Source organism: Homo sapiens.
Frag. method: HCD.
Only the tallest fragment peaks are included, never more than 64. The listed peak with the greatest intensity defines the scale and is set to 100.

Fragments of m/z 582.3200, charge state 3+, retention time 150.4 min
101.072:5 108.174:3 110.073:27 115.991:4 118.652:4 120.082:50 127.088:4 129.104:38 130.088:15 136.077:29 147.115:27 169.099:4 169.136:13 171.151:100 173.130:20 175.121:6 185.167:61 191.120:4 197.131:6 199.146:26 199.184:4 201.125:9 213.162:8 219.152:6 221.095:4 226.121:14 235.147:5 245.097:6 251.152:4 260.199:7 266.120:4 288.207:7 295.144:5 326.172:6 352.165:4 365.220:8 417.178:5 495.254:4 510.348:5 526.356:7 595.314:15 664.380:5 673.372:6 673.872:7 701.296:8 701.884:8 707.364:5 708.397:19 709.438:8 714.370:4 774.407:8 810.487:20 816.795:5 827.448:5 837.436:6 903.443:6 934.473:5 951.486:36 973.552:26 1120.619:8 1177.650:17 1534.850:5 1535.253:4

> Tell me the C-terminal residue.
Residue: lysine (K).

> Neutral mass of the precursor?
Result 1743.938 Da; calc: (m/z − 1.00728) × 3.

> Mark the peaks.
147.115 -> y1 +K | 260.199 -> y2 +L | 510.348 -> y4 +HL | 709.438 -> y6 +AQ | 810.487 -> y7 +T | 973.552 -> y8 +Y | 1120.619 -> y9 +F | 1177.650 -> y10 +G | 673.372 -> y12²⁺ +PA | 701.884 -> y13²⁺ +G | 199.146 -> b2 +VV | 129.104 -> y1-H2O | 130.088 -> y1-NH3 | 664.380 -> y12-H2O²⁺ | 171.151 -> a2 | 169.099 -> int PA | 226.121 -> int GPA | 251.152 -> int HL | 101.072 -> imm(Q) | 110.073 -> imm(H) | 120.082 -> imm(F) | 136.077 -> imm(Y) | 673.872 -> y12²⁺+i

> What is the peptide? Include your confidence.
VVGSGPAGFYTAQHLLK
How sure: 0.99